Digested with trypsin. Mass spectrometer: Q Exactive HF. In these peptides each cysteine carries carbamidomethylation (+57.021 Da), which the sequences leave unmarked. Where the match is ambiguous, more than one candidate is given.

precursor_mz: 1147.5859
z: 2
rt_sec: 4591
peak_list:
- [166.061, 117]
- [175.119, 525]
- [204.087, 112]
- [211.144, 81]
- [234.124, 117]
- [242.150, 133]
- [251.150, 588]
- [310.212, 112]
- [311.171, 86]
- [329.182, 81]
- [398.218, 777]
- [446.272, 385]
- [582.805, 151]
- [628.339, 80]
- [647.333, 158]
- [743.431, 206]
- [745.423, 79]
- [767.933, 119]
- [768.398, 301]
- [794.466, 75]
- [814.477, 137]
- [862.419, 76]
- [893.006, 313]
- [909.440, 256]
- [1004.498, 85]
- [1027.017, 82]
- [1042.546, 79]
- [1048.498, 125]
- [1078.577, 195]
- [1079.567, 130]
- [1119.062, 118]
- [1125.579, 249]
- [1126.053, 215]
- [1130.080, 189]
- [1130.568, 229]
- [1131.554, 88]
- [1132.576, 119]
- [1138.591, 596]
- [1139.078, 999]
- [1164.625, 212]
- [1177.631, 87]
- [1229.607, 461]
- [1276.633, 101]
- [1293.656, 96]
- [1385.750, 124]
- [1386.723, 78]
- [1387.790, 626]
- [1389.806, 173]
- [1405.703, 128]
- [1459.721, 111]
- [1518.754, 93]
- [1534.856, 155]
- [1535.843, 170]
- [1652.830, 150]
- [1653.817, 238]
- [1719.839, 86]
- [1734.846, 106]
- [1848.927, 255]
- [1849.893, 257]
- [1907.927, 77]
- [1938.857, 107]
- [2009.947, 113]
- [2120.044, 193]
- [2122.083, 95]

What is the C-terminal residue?
R, that is, arginine.

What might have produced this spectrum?
LQSLTSELEEVRGNYESALR, probability 0.99

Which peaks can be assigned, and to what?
{"y1 +R": 175.119, "y4 +SAL": 446.272, "y8": 909.440, "y10 +VR": 1164.625, "y10(2+)": 582.805, "y11 +E": 1293.656, "y11(2+)": 647.333, "y13(2+) +LE": 768.398, "y18(2+)": 1027.017, "b2 +LQ": 242.150, "b3 +S": 329.182, "b10": 1130.568, "b11 +V": 1229.607, "b12 +R": 1385.750, "b15 +GNY": 1719.839, "b16 +E": 1848.927, "b19 +SAL": 2120.044, "y9-NH3": 1048.498, "y11-NH3": 1276.633, "y13-NH3": 1518.754, "y15-NH3": 1734.846, "b3-H2O": 311.171, "prec-H2O(2+)": 1138.591, "prec-NH3(2+)": 1139.078}

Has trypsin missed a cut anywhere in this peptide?
Cleavage was missed after R12, for a total of 1.

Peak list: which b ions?
b2, b3, b10, b11, b12, b15, b16 and b19.

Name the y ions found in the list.
y1, y4, y8, y10, y11, y13 and y18.